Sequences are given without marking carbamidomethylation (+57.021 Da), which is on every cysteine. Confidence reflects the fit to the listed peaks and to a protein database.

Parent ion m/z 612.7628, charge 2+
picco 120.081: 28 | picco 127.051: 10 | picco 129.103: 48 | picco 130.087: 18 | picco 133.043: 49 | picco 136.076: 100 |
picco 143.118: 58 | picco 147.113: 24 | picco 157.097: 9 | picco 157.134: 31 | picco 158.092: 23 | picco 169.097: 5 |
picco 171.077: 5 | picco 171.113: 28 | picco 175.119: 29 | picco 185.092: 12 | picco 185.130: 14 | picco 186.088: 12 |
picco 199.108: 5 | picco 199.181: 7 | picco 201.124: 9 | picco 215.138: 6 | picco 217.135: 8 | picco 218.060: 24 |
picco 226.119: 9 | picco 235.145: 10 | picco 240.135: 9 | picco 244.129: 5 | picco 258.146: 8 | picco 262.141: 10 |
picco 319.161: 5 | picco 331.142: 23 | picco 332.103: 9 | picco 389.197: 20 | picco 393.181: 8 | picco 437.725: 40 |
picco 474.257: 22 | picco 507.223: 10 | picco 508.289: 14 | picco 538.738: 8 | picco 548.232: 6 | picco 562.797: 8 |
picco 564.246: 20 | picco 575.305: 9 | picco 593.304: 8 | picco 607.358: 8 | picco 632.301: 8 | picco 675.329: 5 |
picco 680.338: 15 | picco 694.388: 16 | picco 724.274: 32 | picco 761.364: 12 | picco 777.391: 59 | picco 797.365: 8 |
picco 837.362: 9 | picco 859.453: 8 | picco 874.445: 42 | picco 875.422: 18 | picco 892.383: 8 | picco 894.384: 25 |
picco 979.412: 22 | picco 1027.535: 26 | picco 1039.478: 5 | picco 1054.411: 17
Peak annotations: y1 +K at 147.113; y2 +D at 262.141; y3 +M at 393.181; y4 +N at 507.223; y5 +G at 564.246; y6 +C at 724.274; y7 +L at 837.362; y8 +G at 894.384; y9 +C at 1054.411; b2 +AV at 171.113; b3 +C at 331.142; y1-H2O at 129.103; y1-NH3 at 130.087; y2-H2O at 244.129; a2 at 143.118; int CGN at 332.103; C(cam) immonium at 133.043
Possible identities:
  AVCGLCGNMDK	secure, 99%
Calculated mass: 1223.5097 Da
Precursor error: +1.1 ppm
Intensity explained: 34%
Bond coverage: 9 of 10
Termini: one end was not made by the enzyme
Order taken from the database: A1-V2

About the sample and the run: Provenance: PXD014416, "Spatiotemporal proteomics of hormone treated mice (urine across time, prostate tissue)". Taxonomy: Mus musculus. Digestion protease: trypsin. These are HCD spectra acquired on Q Exactive.